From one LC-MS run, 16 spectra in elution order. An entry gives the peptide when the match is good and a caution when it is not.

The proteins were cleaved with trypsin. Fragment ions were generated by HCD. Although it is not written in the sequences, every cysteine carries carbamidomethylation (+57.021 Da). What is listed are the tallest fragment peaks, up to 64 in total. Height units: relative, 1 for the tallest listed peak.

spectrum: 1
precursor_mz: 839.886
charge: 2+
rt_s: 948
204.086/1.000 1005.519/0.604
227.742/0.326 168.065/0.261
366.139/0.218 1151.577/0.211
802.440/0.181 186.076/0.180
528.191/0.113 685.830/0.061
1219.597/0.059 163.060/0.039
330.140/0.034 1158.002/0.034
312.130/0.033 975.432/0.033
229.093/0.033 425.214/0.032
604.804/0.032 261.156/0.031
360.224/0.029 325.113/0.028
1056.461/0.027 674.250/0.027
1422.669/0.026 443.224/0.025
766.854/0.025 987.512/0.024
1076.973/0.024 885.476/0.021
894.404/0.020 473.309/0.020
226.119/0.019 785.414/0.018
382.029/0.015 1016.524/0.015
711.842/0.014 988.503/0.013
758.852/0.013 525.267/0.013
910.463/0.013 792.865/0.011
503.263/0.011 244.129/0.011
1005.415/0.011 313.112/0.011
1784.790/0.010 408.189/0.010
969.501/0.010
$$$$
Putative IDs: {"N[+876.3223]NTIVNK": "90%"}
Peaks accounted for: 204.086 HexNAc, 1005.519 Y1, 168.065 HexNAc-2H2O, 366.139 HexHexNAc, 1151.577 Y1+Fuc, 802.440 Y0, 186.076 HexNAc-H2O, 528.191 Hex2HexNAc, 685.830 Y3++, 330.140 b(3), 312.130 b(3)-H2O, 229.093 b(2), 425.214 b(4)-H2O, 604.804 Y2++, 261.156 y(2), 360.224 y(3), 443.224 b(4), 766.854 Y4++, 473.309 y(4), 525.267 b(5)-NH3, 503.263 Y1++, 244.129 y(2)-NH3, 313.112 b(3)-NH3

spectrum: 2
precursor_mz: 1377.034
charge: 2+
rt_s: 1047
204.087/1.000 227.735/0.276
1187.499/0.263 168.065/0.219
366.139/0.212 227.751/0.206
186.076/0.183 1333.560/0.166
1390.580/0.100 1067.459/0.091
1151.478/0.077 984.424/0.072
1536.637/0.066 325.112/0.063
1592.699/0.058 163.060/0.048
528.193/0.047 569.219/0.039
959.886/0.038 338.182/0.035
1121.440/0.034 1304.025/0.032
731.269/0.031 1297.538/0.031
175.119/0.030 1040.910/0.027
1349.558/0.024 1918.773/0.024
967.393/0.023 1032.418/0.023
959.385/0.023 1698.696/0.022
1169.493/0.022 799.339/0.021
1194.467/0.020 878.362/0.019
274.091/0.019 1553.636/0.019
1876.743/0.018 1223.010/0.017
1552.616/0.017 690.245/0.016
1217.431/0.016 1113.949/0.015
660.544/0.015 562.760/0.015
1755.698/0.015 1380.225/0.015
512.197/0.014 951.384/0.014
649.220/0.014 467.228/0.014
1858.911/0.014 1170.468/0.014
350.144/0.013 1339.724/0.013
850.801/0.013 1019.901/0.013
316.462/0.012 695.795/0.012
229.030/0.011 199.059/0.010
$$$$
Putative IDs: {"N[+1768.6395]ASNMEYR": "90%"}
Peaks accounted for: 204.087 HexNAc, 1187.499 Y1, 168.065 HexNAc-2H2O, 366.139 HexHexNAc, 186.076 HexNAc-H2O, 1333.560 Y1+Fuc, 1390.580 Y2, 984.424 Y0, 1536.637 Y2+Fuc, 528.193 Hex2HexNAc, 338.182 y(2), 175.119 y(1), 799.339 y(6), 1876.743 Y5, 1552.616 Y3, 512.197 HexHexNAcFuc, 467.228 y(3), 695.795 Y2++

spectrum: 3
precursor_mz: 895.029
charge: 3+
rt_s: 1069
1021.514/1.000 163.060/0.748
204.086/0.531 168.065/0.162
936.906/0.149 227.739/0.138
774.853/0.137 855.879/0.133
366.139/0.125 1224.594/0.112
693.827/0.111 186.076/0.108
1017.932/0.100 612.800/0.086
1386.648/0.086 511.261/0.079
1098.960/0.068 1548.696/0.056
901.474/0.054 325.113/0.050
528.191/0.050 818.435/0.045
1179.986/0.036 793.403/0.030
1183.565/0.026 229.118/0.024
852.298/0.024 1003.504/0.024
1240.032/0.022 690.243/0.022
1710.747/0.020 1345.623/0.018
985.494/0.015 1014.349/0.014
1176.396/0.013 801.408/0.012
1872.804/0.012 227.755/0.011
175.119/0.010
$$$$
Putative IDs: {"VELN[+1864.6342]TSR": "90%"}
Peaks accounted for: 1021.514 Y1, 204.086 HexNAc, 168.065 HexNAc-2H2O, 774.853 Y4++, 855.879 Y5++, 366.139 HexHexNAc, 1224.594 Y2, 693.827 Y3++, 186.076 HexNAc-H2O, 612.800 Y2++, 1386.648 Y3, 511.261 Y1++, 1548.696 Y4, 528.191 Hex2HexNAc, 818.435 Y0, 229.118 b(2), 1710.747 Y5, 175.119 y(1)

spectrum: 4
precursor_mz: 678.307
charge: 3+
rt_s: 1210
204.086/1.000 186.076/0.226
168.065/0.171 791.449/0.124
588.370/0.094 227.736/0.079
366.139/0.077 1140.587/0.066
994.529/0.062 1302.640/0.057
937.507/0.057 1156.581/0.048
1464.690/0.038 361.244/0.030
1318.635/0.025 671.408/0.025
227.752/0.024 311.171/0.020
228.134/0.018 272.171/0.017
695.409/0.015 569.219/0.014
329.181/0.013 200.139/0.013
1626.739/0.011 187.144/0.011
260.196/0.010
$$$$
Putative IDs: unidentified

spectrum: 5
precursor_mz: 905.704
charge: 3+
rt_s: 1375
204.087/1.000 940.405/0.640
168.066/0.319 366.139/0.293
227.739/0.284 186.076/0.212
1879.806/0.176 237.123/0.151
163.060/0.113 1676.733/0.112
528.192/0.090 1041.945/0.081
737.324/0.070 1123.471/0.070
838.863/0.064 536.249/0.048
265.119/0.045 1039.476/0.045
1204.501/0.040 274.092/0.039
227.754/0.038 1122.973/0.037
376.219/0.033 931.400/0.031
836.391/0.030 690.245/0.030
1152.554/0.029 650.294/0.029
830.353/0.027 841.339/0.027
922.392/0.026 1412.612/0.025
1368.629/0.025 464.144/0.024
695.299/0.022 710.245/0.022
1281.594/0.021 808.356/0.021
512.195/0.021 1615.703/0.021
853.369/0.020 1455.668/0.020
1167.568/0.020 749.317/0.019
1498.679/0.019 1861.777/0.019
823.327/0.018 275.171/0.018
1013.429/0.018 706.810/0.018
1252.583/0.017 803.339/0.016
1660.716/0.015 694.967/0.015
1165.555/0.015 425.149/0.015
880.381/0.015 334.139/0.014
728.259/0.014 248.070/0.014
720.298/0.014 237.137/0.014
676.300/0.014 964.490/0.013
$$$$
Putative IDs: {"TYCSSELVSN[+1038.3751]CTQK": "90%"}
Peaks accounted for: 204.087 HexNAc, 940.405 b(8), 168.066 HexNAc-2H2O, 366.139 HexHexNAc, 186.076 HexNAc-H2O, 1879.806 Y1, 237.123 a(2), 1676.733 Y0, 528.192 Hex2HexNAc, 1041.945 Y2++, 737.324 y(6), 1123.471 b(10)-H2O, 838.863 Y0++, 536.249 y(4), 265.119 b(2), 1122.973 Y3++, 376.219 y(3), 836.391 y(7), 650.294 y(5), 841.339 b(7), 922.392 b(8)-H2O, 1412.612 y(12), 464.144 CSSE internal, 695.299 Y2+++ isotope, 710.245 b(6)-H2O, 512.195 HexHexNAcFuc, 823.327 b(7)-H2O, 275.171 y(2), 1013.429 Y1+Fuc++, 706.810 y(12)++, 1252.583 y(11), 694.967 Y2+++, 1165.555 y(10), 425.149 b(3), 728.259 b(6), 248.070 CS internal, 720.298 y(6)-NH3

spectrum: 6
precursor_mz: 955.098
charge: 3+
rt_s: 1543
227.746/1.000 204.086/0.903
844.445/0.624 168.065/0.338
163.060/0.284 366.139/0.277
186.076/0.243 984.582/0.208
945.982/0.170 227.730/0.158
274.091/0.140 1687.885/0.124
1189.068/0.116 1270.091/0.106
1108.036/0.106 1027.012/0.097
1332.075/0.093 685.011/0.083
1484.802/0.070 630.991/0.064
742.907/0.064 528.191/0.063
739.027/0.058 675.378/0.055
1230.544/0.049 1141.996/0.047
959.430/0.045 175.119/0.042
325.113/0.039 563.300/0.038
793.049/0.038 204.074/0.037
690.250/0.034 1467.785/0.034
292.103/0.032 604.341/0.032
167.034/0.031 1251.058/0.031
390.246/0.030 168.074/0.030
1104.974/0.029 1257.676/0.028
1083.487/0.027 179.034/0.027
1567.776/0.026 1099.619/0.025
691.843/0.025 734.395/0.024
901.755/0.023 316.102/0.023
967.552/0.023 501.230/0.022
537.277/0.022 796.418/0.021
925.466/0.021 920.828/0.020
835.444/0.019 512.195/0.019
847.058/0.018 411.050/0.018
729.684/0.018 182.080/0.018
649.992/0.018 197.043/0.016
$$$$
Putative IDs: {"LNGTDPIVAVDSKR with an N-glycan of about 1378 Da, composition not settled": "90%"}
Peaks accounted for: 204.086 HexNAc, 844.445 Y1++, 168.065 HexNAc-2H2O, 366.139 HexHexNAc, 186.076 HexNAc-H2O, 984.582 y(9), 945.982 Y2++, 1687.885 Y1, 1189.068 Y5++, 1108.036 Y4++, 1027.012 Y3++, 685.011 Y3+++, 1484.802 Y0, 630.991 Y2+++, 742.907 Y0++, 528.191 Hex2HexNAc, 739.027 Y4+++, 675.378 y(6), 175.119 y(1), 563.300 Y1+++, 793.049 Y5+++, 604.341 y(5), 390.246 y(3), 1257.676 y(12), 1099.619 y(10), 967.552 y(9)-NH3, 501.230 b(5)

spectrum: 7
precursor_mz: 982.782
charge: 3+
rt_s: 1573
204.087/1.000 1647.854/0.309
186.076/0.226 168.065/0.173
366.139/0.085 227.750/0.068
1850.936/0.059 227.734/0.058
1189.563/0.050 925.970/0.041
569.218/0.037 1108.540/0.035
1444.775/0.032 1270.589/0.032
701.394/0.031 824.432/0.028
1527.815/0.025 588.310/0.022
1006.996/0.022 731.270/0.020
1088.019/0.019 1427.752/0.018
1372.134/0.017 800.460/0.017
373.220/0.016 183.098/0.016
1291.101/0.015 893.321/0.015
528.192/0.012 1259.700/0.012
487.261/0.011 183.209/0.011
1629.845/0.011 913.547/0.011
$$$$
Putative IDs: {"AN[+1501.5553]STGTLVITNPTR": "90%"}
Peaks accounted for: 204.087 HexNAc, 1647.854 Y1, 186.076 HexNAc-H2O, 168.065 HexNAc-2H2O, 366.139 HexHexNAc, 1850.936 Y2, 925.970 Y2++, 1444.775 Y0, 701.394 y(6), 824.432 Y1++, 588.310 y(5), 1006.996 Y3++, 1088.019 Y4++, 800.460 y(7), 373.220 y(3), 528.192 Hex2HexNAc, 1259.700 y(12), 487.261 y(4), 913.547 y(8)

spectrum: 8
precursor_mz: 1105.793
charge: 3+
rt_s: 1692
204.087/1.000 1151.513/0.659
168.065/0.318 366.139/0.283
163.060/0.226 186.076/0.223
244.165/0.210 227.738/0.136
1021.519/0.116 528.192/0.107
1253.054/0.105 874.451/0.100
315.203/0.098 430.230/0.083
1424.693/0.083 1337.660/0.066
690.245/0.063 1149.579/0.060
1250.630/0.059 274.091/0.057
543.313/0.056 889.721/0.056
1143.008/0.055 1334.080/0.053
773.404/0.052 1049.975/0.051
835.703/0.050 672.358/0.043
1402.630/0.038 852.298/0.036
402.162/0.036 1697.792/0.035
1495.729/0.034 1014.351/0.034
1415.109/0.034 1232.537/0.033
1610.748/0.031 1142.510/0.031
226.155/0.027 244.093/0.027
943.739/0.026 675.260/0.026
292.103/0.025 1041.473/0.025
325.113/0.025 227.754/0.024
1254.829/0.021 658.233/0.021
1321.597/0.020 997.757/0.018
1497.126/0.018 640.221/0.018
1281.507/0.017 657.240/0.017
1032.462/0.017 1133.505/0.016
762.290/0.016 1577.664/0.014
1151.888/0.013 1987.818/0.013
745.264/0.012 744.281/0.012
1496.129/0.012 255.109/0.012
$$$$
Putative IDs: {"GTNESDASSTQFTTEIDAPK carrying about 1216 Da of N-glycan of unsettled composition": "90%"}
Peaks accounted for: 204.087 HexNAc, 1151.513 Y1++, 168.065 HexNAc-2H2O, 366.139 HexHexNAc, 186.076 HexNAc-H2O, 244.165 y(2), 1021.519 y(9), 528.192 Hex2HexNAc, 1253.054 Y2++, 874.451 y(8), 315.203 y(3), 430.230 y(4), 1424.693 y(13), 1337.660 y(12), 1149.579 y(10), 1250.630 y(11), 543.313 y(5), 889.721 Y3+++, 1334.080 Y3++, 773.404 y(7), 1049.975 Y0++, 835.703 Y2+++, 672.358 y(6), 402.162 b(4), 1697.792 y(16), 1495.729 y(14), 1415.109 Y4++, 1610.748 y(15), 226.155 y(2)-H2O, 244.093 NE internal, 943.739 Y4+++, 675.260 b(7), 658.233 b(7)-NH3, 997.757 Y5+++, 762.290 b(8), 745.264 b(8)-NH3, 744.281 b(8)-H2O, 1496.129 Y5++, 255.109 b(3)-H2O

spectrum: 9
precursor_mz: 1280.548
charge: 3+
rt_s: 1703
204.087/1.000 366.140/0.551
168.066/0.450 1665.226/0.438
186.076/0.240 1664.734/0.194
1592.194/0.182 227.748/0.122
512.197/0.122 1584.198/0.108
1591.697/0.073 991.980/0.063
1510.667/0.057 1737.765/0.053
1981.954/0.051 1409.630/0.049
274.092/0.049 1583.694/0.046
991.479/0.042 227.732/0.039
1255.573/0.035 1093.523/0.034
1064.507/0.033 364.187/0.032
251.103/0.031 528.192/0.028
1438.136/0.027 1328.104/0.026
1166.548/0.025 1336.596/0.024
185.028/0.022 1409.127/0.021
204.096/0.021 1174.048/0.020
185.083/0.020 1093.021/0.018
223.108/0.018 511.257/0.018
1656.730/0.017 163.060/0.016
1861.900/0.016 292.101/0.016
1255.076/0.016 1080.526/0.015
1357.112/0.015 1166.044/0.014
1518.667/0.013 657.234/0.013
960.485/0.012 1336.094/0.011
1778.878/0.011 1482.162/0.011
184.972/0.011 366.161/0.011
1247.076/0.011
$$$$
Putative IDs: {"SYIFIYDGNKN[+2059.7349]STTR picked at isotope +1": "90%"}
Peaks accounted for: 204.087 HexNAc, 366.140 HexHexNAc, 168.066 HexNAc-2H2O, 186.076 HexNAc-H2O, 512.197 HexHexNAcFuc, 991.980 Y1++ isotope, 1981.954 Y1, 274.092 NeuAc-H2O, 991.479 Y1++, 1255.573 Y4++ isotope, 1093.523 Y2++ isotope, 1064.507 Y1+Fuc++, 364.187 b(3), 251.103 b(2), 528.192 Hex2HexNAc, 1166.548 Y2+Fuc++ isotope, 1336.596 Y5++ isotope, 1174.048 Y3++, 1093.021 Y2++, 223.108 a(2), 511.257 b(4), 292.101 NeuAc, 1255.076 Y4++, 1166.044 Y2+Fuc++, 657.234 HexHexNAcNeuAc, 1336.094 Y5++, 1778.878 Y0

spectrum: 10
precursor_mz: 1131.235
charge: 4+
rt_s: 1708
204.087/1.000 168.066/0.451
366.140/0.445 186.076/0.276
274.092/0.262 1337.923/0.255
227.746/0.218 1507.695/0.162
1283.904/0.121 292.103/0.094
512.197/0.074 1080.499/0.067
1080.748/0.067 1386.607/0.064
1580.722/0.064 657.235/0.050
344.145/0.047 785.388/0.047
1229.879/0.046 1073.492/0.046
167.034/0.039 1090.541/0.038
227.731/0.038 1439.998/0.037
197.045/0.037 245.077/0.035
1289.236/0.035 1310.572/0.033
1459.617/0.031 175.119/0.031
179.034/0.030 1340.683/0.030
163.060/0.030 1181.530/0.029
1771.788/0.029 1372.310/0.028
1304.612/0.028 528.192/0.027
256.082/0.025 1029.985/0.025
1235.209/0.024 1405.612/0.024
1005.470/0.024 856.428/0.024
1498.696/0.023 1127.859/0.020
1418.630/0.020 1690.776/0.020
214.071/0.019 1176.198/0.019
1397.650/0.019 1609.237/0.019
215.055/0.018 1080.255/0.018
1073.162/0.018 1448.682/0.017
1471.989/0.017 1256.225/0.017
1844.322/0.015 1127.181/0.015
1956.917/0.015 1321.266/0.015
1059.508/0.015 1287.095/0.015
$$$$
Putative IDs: {"EDVVFTCQVEHDSQPAITENHTVR carrying about 1711 Da of N-glycan of unsettled composition": "90%"}
Peaks accounted for: 204.087 HexNAc, 168.066 HexNAc-2H2O, 366.140 HexHexNAc, 186.076 HexNAc-H2O, 274.092 NeuAc-H2O, 1507.695 Y1++, 292.103 NeuAc, 657.235 HexHexNAcNeuAc, 344.145 b(3), 1073.492 Y2+++ isotope, 245.077 b(2), 1459.617 b(12), 175.119 y(1), 528.192 Hex2HexNAc, 1235.209 Y5+++, 1005.470 Y1+++, 856.428 y(7), 1609.237 Y2++, 1073.162 Y2+++, 1127.181 Y3+++

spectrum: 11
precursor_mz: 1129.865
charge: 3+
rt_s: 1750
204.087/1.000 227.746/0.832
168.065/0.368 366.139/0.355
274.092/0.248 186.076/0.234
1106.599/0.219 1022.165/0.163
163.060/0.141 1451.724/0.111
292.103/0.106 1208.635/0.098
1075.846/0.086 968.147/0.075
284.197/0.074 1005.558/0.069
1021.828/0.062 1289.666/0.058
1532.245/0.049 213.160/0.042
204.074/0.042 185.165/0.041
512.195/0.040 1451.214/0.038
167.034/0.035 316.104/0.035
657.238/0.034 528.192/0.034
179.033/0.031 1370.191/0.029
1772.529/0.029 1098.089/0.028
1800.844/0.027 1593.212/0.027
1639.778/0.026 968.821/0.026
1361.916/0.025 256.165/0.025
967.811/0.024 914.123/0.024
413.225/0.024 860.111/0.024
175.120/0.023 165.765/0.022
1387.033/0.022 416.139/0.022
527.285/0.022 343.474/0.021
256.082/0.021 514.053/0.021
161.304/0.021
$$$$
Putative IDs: {"LVAIAVIDEKNTSLEHTR plus an N-glycan near 1378 Da; its composition is open": "90%"}
Peaks accounted for: 204.087 HexNAc, 168.065 HexNAc-2H2O, 366.139 HexHexNAc, 186.076 HexNAc-H2O, 1106.599 Y1++, 1451.724 Y5++ isotope, 968.147 Y5+++ isotope, 284.197 b(3), 213.160 b(2), 185.165 a(2), 1451.214 Y5++, 528.192 Hex2HexNAc, 1370.191 Y4++, 256.165 AIA internal, 967.811 Y5+++, 413.225 y(3), 175.120 y(1)

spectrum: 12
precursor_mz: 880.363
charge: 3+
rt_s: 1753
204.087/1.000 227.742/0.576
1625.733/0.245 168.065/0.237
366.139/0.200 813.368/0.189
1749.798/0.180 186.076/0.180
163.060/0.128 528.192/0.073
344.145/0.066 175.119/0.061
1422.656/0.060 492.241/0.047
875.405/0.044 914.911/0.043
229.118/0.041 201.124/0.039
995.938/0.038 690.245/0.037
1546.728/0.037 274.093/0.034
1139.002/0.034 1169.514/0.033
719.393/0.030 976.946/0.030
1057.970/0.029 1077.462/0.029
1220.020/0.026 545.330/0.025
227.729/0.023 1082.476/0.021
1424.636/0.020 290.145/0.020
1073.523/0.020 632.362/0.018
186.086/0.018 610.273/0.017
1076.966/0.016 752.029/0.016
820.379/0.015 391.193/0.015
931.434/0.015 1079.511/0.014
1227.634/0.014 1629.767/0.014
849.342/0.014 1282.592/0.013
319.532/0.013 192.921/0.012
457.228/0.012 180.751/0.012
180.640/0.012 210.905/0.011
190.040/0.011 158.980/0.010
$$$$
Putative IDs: {"DLDLSCN[+1216.4229]ITTDR": "90%"}
Peaks accounted for: 204.087 HexNAc, 1625.733 Y1, 168.065 HexNAc-2H2O, 366.139 HexHexNAc, 813.368 Y1++, 186.076 HexNAc-H2O, 528.192 Hex2HexNAc, 344.145 b(3), 175.119 y(1), 1422.656 Y0, 492.241 y(4), 914.911 Y2++, 229.118 b(2), 201.124 a(2), 995.938 Y3++, 1077.462 Y4++ isotope, 290.145 y(2), 610.273 Y2+++, 1076.966 Y4++, 391.193 y(3), 1079.511 y(9), 457.228 b(4)

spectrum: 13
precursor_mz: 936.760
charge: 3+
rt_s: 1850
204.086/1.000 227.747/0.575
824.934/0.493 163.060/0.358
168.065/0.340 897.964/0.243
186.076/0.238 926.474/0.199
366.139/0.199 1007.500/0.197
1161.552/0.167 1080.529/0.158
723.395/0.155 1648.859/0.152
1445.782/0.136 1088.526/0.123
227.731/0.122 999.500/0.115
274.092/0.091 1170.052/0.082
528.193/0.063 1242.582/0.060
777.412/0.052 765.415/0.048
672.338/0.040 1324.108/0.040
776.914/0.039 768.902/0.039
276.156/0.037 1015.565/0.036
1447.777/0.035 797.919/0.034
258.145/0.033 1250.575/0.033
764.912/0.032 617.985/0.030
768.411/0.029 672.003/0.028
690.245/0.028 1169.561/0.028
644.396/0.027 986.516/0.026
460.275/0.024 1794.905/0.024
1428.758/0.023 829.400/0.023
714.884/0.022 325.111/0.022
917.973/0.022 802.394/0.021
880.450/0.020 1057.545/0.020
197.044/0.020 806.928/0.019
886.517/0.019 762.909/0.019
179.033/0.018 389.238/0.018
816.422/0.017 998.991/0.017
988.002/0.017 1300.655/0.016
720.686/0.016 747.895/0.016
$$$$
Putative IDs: {"NSTKEEILAALEK plus an N-glycan near 1362 Da; its composition is open": "90%"}
Peaks accounted for: 204.086 HexNAc, 824.934 Y1++, 168.065 HexNAc-2H2O, 897.964 Y1+Fuc++, 186.076 HexNAc-H2O, 926.474 Y2++, 366.139 HexHexNAc, 1007.500 Y3++, 723.395 Y0++, 1648.859 Y1, 1445.782 Y0, 1088.526 Y4++, 999.500 Y2+Fuc++, 528.193 Hex2HexNAc, 672.338 Y3+++ isotope, 276.156 y(2), 1015.565 y(9), 258.145 y(2)-H2O, 617.985 Y2+++, 672.003 Y3+++, 1169.561 Y5++, 644.396 y(6), 986.516 b(9), 460.275 y(4), 1794.905 Y1+Fuc, 802.394 b(7), 1057.545 b(10), 886.517 y(8), 389.238 y(3)

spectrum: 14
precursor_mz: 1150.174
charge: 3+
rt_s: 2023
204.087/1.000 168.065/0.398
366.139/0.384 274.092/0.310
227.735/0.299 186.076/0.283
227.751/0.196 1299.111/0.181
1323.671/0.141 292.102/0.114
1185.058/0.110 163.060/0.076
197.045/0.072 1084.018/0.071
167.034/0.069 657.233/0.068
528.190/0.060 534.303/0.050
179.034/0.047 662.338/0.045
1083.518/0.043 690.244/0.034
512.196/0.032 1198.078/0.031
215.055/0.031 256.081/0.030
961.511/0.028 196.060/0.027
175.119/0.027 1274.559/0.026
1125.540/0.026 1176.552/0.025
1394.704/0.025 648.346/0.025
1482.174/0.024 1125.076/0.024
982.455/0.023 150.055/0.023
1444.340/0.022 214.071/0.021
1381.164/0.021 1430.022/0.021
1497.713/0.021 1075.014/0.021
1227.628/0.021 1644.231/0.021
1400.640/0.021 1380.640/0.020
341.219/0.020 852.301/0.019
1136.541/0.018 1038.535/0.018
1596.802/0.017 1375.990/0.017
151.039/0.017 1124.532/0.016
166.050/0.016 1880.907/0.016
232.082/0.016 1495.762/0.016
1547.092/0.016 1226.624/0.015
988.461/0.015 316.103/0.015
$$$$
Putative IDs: not identified

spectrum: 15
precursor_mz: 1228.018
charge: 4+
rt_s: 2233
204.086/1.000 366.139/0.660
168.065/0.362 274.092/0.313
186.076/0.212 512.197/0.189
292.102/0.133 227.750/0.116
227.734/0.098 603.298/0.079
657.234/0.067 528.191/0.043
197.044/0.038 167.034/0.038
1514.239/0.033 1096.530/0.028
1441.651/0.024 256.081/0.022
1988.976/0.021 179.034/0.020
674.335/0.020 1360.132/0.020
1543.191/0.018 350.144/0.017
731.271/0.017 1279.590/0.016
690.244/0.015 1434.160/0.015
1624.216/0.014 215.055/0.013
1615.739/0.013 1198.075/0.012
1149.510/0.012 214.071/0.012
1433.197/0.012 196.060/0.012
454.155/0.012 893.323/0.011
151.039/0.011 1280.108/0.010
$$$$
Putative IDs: no peptide assigned

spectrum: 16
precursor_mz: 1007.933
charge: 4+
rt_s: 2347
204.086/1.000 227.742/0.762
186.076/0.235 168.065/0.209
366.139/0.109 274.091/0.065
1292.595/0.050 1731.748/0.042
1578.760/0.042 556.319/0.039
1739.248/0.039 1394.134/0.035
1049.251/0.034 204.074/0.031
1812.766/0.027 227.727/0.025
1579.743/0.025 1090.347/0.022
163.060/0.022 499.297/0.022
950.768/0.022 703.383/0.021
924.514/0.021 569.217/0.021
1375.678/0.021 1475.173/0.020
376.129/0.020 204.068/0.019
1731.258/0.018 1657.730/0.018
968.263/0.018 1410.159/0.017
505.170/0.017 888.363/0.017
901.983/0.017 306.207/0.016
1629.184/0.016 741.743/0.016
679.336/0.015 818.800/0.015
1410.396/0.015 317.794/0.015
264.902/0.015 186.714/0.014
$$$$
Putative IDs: {"NNM[+15.9949]EITWTPMNATSAFGPNLR with an N-glycan of about 1648 Da, composition not settled": "90%"}
Peaks accounted for: 204.086 HexNAc, 186.076 HexNAc-H2O, 168.065 HexNAc-2H2O, 366.139 HexHexNAc, 1292.595 Y1++, 556.319 y(5), 1394.134 Y2++, 499.297 y(4), 703.383 y(6), 1375.678 y(13), 376.129 b(3), 505.170 b(4), 679.336 y(13)-H2O++